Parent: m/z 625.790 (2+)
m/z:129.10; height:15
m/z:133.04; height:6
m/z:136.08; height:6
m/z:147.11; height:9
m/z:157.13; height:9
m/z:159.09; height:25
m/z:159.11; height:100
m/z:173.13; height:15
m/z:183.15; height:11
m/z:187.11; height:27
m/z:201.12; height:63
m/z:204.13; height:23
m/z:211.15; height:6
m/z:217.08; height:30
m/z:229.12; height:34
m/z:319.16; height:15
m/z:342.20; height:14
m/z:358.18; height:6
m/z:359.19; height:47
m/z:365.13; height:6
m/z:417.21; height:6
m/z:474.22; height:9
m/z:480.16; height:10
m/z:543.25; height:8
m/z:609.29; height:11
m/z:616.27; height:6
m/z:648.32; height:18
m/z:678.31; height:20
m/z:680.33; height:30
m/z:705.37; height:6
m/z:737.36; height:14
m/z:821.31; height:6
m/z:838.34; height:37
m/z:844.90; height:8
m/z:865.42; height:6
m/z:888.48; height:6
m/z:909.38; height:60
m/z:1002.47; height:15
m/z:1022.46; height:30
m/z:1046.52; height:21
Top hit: DIIAC[+57.0215]GFDPDK [99%]
Monoisotopic mass: 1249.5649 Da | Backbone bonds with an ion: 7 of 10 | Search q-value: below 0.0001 | Protein: Tryptophan--tRNA ligase, cytoplasmic (TGME49_288360, A0A125YPR4) | Location: 440-450 | Organism: Toxoplasma gondii | Precursor neutral mass: 1249.565 Da | Residues whose order the peaks leave open: D1-I2, G6-F7, P9-D10
Labelled peaks: 147.11: y1 | 359.19: y3 | 474.22: y4 | 678.31: y6 | 838.34: y7 | 909.38: y8 | 1022.46: y9 | 229.12: b2 | 342.20: b3 | 129.10: y1-18 | 821.31: y7-17 | 201.12: a2 | 365.13: internal C[+57.0215]GF | 480.16: internal C[+57.0215]GFD | 133.04: imm. C(cam)

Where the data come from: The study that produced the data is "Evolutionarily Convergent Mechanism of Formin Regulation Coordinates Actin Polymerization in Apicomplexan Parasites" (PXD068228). Material from Toxoplasma gondii ME49 was analysed. The enzyme used for digestion was trypsin. Run on Orbitrap Eclipse.